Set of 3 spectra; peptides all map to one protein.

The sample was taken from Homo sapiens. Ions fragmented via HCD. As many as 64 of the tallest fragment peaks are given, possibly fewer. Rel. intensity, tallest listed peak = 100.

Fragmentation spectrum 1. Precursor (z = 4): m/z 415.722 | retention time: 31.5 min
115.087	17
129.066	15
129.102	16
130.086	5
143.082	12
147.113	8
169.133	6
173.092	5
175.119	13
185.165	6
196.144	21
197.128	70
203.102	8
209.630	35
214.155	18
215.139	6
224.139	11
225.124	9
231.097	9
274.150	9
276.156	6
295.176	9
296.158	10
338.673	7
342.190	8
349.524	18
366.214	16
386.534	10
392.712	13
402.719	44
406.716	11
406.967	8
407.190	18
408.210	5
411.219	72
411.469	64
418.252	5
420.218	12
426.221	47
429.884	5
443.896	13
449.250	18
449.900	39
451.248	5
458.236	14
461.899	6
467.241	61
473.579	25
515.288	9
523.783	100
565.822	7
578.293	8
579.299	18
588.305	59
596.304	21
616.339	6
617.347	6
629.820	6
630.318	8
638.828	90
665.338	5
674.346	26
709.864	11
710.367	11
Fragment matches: 523.78 y(8)++, 638.83 y(10)++, 411.22 prec-H2O++++, 411.47 prec-NH3++++, 467.24 y(7)++, 588.31 y(9)++, 426.22 y(10)+++, 402.72 y(6)++, 449.90 y(11)+++, 209.63 y(3)++, 674.35 y(11)++, 473.58 y(12)+++, 596.30 b(6)-H2O, 349.52 y(8)+++, 214.16 a(2), 579.30 y(9)-H2O++, 115.09 int(AA-CO), 366.21 b(4)-H2O, 458.24 y(7)-H2O++, 175.12 y(1), 143.08 int(AA), 710.37 b(7)-NH3, 709.86 y(12)++, 224.14 b(2)-H2O, 296.16 b(3)-NH3, 295.18 b(3)-H2O, 225.12 b(2)-NH3, 231.10 int(TE), 274.15 y(4)++, 630.32 y(10)-NH3++, 203.10 int(TE-CO), 338.67 y(5)++, 629.82 y(10)-H2O++, 173.09 int(AT), 418.25 y(3)
Matches:
1) QIAATELEKEESRR 0.99

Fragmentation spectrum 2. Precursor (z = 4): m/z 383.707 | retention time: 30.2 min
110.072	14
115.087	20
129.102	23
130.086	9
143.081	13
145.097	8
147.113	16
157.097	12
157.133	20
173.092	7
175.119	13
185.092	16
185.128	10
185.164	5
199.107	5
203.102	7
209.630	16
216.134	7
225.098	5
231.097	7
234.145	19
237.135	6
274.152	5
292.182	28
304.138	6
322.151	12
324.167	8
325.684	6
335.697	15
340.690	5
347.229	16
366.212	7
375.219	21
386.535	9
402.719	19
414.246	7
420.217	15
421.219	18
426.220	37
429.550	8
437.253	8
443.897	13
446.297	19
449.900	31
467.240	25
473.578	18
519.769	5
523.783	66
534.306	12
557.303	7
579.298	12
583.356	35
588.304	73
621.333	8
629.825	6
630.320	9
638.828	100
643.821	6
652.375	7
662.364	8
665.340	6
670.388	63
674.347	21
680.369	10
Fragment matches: 638.83 y(10)++, 588.30 y(9)++, 523.78 y(8)++, 426.22 y(10)+++, 449.90 y(11)+++, 467.24 y(7)++, 674.35 y(11)++, 157.13 a(2), 115.09 int(AA-CO), 402.72 y(6)++, 473.58 y(12)+++, 209.63 y(3)++, 143.08 int(AA), 175.12 y(1), 579.30 y(9)-H2O++, 185.13 b(2), 630.32 y(10)-NH3++, 145.10 int(AT-CO), 173.09 int(AT), 231.10 int(TE), 203.10 int(TE-CO), 629.83 y(10)-H2O++, 665.34 y(11)-H2O++, 274.15 y(4)++
Matches:
1) IAATELEKEESRR 0.99

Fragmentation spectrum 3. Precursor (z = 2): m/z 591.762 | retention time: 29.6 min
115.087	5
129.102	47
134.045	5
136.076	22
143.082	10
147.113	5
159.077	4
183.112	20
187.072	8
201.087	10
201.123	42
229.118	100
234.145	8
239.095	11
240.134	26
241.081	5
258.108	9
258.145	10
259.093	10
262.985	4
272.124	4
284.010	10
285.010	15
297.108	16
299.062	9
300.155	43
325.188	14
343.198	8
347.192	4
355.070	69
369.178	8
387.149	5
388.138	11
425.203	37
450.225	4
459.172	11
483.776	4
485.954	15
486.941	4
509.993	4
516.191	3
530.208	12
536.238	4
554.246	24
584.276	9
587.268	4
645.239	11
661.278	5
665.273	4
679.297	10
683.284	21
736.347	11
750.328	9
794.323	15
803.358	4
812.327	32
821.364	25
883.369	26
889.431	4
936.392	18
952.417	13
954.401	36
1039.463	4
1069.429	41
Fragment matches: 229.12 b(2), 300.16 b(3), 201.12 a(2), 1069.43 y(9), 425.20 y(3), 954.40 y(8), 812.33 y(6), 240.13 int(EK-H2O), 883.37 y(7), 554.25 y(4), 136.08 immonium Y, 683.28 y(5), 936.39 y(8)-H2O, 297.11 y(2), 794.32 y(6)-H2O, 459.17 int(AEEE), 388.14 int(EEE), 143.08 int(AA), 201.09 int(AE), 259.09 int(EE), 258.15 int(EK), 258.11 int(DAA), 187.07 int(DA), 241.08 int(EE-H2O), 387.15 int(DAAE), 134.05 y(1), 115.09 int(AA-CO), 665.27 y(5)-H2O, 159.08 int(DA-CO), 536.24 y(4)-H2O, 272.12 int(AAE)
Matches:
1) IDAAEEEKYD 0.99

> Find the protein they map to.
Troponin I, fast skeletal muscle (TNNI2, P48788).

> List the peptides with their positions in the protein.
QIAATELEKEESRR (24-37), IAATELEKEESRR (25-37), IDAAEEEKYD (72-81).

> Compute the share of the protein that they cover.
Coverage by residue: 24 of 182 (13%).